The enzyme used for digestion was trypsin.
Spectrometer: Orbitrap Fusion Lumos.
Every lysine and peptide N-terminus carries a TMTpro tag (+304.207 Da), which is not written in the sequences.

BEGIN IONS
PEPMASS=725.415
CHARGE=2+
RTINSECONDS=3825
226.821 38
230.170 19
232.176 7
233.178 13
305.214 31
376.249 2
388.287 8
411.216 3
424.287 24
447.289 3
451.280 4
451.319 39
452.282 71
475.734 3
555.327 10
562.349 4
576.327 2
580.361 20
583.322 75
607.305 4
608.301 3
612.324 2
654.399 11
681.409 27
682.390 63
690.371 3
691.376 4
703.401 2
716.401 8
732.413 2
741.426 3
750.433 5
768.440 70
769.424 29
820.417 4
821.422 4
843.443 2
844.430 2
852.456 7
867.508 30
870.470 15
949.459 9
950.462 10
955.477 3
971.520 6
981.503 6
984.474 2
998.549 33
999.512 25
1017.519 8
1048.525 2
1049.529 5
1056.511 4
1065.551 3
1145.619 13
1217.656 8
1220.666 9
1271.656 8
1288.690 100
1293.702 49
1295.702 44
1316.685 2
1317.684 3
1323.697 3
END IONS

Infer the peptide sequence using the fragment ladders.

Charge 2+ and m/z 725.415 put the neutral mass of the precursor at 1448.815 Da.

Here is the y series, read from the C-terminus and starting from water plus a proton (19.018):
y1 451.319: +432.301 = K(+304.21)
y2 580.361: +129.042 = E
y3 681.409: +101.048 = T
y4 768.440: +87.031 = S
y5 867.508: +99.068 = V
y6 998.549: +131.041 = M
Difference between MH+ and the last y ion: 451.27 = F with the terminal +304.21

b series | from N-terminus | start H+ (1.007):
b1 452.282: +451.275 = F with the terminal +304.21
b2 583.322: +131.040 = M
b3 682.390: +99.068 = V
b4 769.424: +87.034 = S
b5 870.470: +101.046 = T
b6 999.512: +129.042 = E
Last b ion to MH+ minus water: 432.30 = K(+304.21)

Answer: the peptide is FMVSTEK, with calculated mass 1448.819 Da.

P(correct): 99%
Annotated peaks:
* 305.214 = intact tag
* 424.287 = a_1
* 451.319 = y_1
* 452.282 = b_1
* 555.327 = a_2
* 562.349 = y_2-18
* 580.361 = y_2
* 583.322 = b_2
* 654.399 = a_3
* 681.409 = y_3
* 682.390 = b_3
* 741.426 = a_4
* 750.433 = y_4-18
* 768.440 = y_4
* 769.424 = b_4
* 852.456 = b_5-18
* 867.508 = y_5
* 870.470 = b_5
* 971.520 = a_6
* 981.503 = b_6-18
* 998.549 = y_6
* 999.512 = b_6